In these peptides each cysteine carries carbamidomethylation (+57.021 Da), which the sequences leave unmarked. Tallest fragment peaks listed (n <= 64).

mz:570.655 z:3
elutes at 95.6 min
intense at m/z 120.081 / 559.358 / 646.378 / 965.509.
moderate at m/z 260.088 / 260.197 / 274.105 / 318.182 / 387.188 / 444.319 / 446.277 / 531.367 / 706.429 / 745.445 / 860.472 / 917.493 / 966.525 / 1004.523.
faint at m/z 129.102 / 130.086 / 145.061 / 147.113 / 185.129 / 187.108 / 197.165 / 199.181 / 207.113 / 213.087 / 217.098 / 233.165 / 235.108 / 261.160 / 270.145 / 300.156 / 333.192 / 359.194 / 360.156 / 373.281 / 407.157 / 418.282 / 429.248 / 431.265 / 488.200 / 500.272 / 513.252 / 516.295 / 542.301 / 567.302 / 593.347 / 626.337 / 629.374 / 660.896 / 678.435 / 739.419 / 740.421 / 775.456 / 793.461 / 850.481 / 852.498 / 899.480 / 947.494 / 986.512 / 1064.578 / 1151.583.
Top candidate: KGFLIFSGDVSDALLK - very high
Elemental formula: C80H128N18O23 | Calculated monoisotopic mass: 1708.9400 Da | Explained intensity: 88% | Bonds covered: 12 of 15 | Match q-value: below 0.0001 | Neutral mass: 1708.943 Da
Annotation:
  147.113 y1
  260.197 y2
  373.281 y3
  444.319 y4
  646.378 y6
  745.445 y7
  860.472 y8
  917.493 y9
  1004.523 y10
  333.192 b3
  446.277 b4
  559.358 b5
  706.429 b6
  793.461 b7
  850.481 b8
  965.509 b9
  1064.578 b10
  129.102 y1-H2O
  130.086 y1-NH3
  899.480 y9-H2O
  986.512 y10-H2O
  429.248 b4-NH3
  775.456 b7-H2O
  947.494 b9-H2O
  567.302 b11-H2O^2+
  418.282 a4
  531.367 a5
  678.435 a6
  145.061 SG internal
  185.129 AL internal
  187.108 VS internal
  207.113 FS-CO internal
  217.098 FS-H2O internal
  233.165 FL-CO internal
  235.108 FS internal
  260.088 SGD internal
  261.160 FL internal
  274.105 SDA internal
  300.156 DAL internal
  318.182 GFL internal
  387.188 SDAL internal
  407.157 FSGD internal
  431.265 GFLI internal
  120.081 Imm-F

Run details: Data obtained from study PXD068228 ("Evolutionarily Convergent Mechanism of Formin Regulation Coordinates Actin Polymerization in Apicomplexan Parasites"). The sample material stems from Toxoplasma gondii ME49. Proteolytic enzyme: trypsin. Mass spectrometer used: Orbitrap Eclipse.